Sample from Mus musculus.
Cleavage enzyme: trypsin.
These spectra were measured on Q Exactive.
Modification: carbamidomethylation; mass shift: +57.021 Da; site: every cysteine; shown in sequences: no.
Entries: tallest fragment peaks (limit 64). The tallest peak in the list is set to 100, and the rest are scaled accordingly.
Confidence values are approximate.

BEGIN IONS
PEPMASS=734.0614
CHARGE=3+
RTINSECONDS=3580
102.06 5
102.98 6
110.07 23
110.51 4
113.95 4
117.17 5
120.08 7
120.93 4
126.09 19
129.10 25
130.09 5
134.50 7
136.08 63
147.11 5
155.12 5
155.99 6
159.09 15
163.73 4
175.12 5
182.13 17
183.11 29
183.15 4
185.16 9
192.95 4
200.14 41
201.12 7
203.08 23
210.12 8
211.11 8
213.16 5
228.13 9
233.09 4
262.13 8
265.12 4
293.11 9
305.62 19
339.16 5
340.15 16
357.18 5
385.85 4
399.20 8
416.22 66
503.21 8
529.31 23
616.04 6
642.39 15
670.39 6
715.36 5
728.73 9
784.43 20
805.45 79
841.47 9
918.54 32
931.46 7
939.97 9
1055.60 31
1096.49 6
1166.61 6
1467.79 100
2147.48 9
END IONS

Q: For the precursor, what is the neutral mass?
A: 2199.162 Da, calculated as (m/z − 1.00728) × 3.

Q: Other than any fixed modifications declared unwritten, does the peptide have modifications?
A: Yes, this peptide has acetylation on K9.

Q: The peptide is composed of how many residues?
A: Residues: 18.

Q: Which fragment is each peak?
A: 175.12: y1 +R; 416.22: y4 +PSG; 529.31: y5 +L; 642.39: y6 +L; 805.45: y7 +Y; 918.54: y8 +I; 1055.60: y9 +H; 784.43: y13^2+; 228.13: b2 +QV; 357.18: b3 +E; 399.20: y4-NH3; 210.12: b2-H2O; 211.11: b2-NH3; 339.16: b3-H2O; 340.15: b3-NH3; 503.21: b4-NH3; 715.36: b6-NH3; 200.14: a2; 185.16: int. LV-CO; 213.16: int. LV; 265.12: int. EY-CO; 293.11: int. EY; 102.06: imm(E); 110.07: imm(H); 126.09: imm(K(ac)-NH3); 136.08: imm(Y)

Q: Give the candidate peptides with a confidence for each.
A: QVEYLVNEK[+42.0106]HIYLLPSGR
Assignment confidence: near certain, 99%

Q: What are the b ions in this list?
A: b2 and b3.